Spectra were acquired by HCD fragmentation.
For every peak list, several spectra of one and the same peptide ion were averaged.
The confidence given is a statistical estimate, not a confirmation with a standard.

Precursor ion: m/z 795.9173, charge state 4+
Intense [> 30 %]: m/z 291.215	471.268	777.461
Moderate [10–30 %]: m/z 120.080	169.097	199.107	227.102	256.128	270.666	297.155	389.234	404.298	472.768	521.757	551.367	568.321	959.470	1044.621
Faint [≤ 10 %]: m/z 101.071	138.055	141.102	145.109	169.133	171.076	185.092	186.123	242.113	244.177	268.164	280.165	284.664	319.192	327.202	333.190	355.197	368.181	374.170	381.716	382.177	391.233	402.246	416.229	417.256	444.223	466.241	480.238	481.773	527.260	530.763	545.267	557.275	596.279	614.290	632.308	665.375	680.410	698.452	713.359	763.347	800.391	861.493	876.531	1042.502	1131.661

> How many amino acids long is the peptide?
It contains 28 residues.

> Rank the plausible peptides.
[+144.1021]-VSAS[+79.9663]PPPVTASTPAQFTSVSPAVPEFLK[+144.1021]
Reliability: 0.98

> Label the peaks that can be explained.
imm(Q) (101.071); imm(F) (120.080); int PA-28 (141.102); whole tag (145.109); int PA (169.097); int SP (185.092); int TP (199.107); int PE (227.102); b1 (244.177); int SPA (256.128); int PAV (268.164); y1 (291.215); int PAQ (297.155); int VSPA (355.197); int PEF (374.170); y5(2+) (389.234); int PPPV (391.233); b3 (402.246); y2 (404.298); int PAQF (444.223); b4-98 (471.268); int PAQFT (545.267); y3 (551.367); b5-98 (568.321); int PAQFTS (632.308); b6-98 (665.375); y4 (680.410); y26(4+) (713.359); b6 (763.347); y5 (777.461); b8-98 (861.493); y6 (876.531); b8 (959.470); b9-18 (1042.502); y8 (1044.621); y9 (1131.661)